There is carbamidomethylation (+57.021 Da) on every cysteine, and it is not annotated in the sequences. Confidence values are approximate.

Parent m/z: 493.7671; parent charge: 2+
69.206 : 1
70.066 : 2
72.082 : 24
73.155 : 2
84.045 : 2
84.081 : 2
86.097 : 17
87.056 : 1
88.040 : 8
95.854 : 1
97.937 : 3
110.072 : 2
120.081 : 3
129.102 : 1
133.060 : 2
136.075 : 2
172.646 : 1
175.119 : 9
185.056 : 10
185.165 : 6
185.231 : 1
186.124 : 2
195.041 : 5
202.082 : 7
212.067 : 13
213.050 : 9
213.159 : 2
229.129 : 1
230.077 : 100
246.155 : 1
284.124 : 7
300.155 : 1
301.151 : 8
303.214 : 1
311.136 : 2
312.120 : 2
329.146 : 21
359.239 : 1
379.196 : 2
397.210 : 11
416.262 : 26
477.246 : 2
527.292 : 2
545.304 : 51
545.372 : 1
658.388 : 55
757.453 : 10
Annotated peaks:
175.119: y1
246.155: y2
359.239: y3
416.262: y4
545.304: y5
658.388: y6
757.453: y7
230.077: b2
329.146: b3
229.129: y2-NH3
527.292: y5-H2O
212.067: b2-H2O
213.050: b2-NH3
311.136: b3-H2O
312.120: b3-NH3
88.040: a1
202.082: a2
301.151: a3
185.165: internal VI-CO
213.159: internal VI
300.155: internal IEG
72.082: immonium V
84.045: immonium E-H2O
86.097: immonium L/I
87.056: immonium N
Sequence: DNVIEGLAR
Est. probability: 0.99
Molecular formula: C41H71N13O15
Calculated monoisotopic mass: 985.5193 Da
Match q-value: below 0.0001
Order taken from the database: D1-N2

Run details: Derived from Nematostella vectensis. The study compares proteomes, especially toxin abundances, across life stages of the sea anemone Nematostella vectensis. Unfertilized eggs (4 replicates) were re-run separately from other stages to avoid carry-over of abundant adult toxins, and one adult female sample was re-run for comparability with the earlier dataset. Protease for the digest: trypsin. The spectra come from Q Exactive, and fragmentation was by HCD.